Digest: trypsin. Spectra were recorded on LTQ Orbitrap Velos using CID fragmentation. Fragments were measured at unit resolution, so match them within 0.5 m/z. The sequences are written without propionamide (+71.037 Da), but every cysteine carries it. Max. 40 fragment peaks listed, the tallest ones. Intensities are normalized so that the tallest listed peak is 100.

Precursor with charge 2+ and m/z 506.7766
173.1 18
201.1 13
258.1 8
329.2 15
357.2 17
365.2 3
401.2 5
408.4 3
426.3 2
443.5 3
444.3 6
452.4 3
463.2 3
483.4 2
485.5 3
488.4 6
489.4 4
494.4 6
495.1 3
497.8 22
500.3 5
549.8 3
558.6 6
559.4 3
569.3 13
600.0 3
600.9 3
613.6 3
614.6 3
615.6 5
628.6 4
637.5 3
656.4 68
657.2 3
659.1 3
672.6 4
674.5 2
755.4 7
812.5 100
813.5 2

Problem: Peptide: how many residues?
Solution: Number of residues: 10.

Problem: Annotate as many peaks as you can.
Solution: 365.2: y3; 569.3: y5; 656.4: y6; 755.4: y7; 812.5: y8; 463.2: y9^2; 201.1: b2; 258.1: b3; 357.2: b4; 444.3: b5; 494.4: y4-H2O; 426.3: b5-H2O; 173.1: a2; 329.2: a4; 497.8: parent-H2O^2; 657.2: y6 13C; 813.5: y8 13C

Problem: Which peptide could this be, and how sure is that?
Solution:
1. SLGVSGFFAK (prob. 99%)

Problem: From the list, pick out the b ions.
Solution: b2, b3, b4 and b5.